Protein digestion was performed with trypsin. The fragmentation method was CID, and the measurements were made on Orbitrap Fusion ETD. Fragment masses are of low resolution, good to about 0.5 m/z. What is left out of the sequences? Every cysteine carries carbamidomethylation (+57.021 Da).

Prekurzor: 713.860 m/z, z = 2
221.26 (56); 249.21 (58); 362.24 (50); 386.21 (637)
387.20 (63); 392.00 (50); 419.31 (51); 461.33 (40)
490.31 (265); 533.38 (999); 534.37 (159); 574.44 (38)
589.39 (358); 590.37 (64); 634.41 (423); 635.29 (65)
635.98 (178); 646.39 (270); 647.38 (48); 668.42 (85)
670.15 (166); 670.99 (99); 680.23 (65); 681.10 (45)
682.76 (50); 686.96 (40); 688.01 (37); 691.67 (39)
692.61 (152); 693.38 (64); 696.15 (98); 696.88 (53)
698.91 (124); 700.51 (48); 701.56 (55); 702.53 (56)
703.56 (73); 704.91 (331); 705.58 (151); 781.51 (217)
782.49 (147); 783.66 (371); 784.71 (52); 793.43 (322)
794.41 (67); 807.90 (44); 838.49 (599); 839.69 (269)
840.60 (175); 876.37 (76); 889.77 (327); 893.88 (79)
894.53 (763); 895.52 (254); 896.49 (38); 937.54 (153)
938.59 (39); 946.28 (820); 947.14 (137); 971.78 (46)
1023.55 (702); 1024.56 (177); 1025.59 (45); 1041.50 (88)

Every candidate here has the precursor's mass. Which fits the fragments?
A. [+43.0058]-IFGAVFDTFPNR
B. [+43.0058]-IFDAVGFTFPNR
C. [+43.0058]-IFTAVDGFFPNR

Pick B, [+43.0058]-IFDAVGFTFPNR. Ion matches (b and y): 8 for A, 14 for B and 6 for C.

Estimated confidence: 90%
Peak identities:
  386.21 y3+
  387.20 y3+ M+1
  419.31 b3+
  490.31 b4+
  533.38 y4+
  534.37 y4+ M+1
  589.39 b5+
  590.37 b5+ M+1
  634.41 y5+
  635.29 y5+ M+1
  635.98 y11++
  646.39 b6+
  647.38 b6+ M+1
  704.91 precursor-H2O++
  781.51 y6+
  793.43 b7+
  794.41 b7+ M+1
  838.49 y7+
  839.69 y7+ M+1
  894.53 b8+
  895.52 b8+ M+1
  937.54 y8+
  938.59 y8+ M+1
  1023.55 b9-H2O+
  1024.56 b9-H2O+ M+1
  1041.50 b9+